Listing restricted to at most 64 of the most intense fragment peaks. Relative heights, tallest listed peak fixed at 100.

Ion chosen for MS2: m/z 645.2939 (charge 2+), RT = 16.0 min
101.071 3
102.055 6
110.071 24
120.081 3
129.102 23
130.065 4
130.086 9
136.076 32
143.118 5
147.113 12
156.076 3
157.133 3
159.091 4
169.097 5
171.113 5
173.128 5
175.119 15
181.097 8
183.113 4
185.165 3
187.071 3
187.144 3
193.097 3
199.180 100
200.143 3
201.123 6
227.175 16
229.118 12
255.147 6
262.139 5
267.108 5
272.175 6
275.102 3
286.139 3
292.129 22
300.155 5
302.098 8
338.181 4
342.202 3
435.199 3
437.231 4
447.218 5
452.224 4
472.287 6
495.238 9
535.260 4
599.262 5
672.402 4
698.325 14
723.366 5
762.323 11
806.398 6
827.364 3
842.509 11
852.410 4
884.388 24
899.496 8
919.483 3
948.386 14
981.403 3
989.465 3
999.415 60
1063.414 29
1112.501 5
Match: LIDGEYM(+15.99)NYR
Match confidence: 99%
Modifications: oxidation on M7
Formula: C56H84N14O19S
Calculated mass: 1288.5758 Da
Error: -2.0 ppm
Matched intensity: 57%
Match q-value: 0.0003
Protein: Beta sliding clamp (dnaN, L7VNB5)
Residues: 233-242
Protein's organism: Thermoclostridium stercorarium
Interpreted peaks:
- y1, 175.119
- y2, 338.181
- y3, 452.224
- y4, 599.262
- y5, 762.323
- y7, 948.386
- y8, 1063.414
- b2, 227.175
- b3, 342.202
- y3-NH3, 435.199
- y4-CH4SO, 535.260
- y5-CH4SO, 698.325
- y6-CH4SO, 827.364
- y7-CH4SO, 884.388
- y8-CH4SO, 999.415
- y9-CH4SO, 1112.501
- a2, 199.180
- int(IDG), 286.139
- int(DGE), 302.098
- imm E, 102.055
- imm Y, 136.076

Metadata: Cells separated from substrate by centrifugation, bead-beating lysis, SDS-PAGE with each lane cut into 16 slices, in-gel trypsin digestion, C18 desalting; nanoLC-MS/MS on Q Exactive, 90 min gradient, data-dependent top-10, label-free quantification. Digested with trypsin. Instrument used: Q Exactive. Fragmentation used: HCD.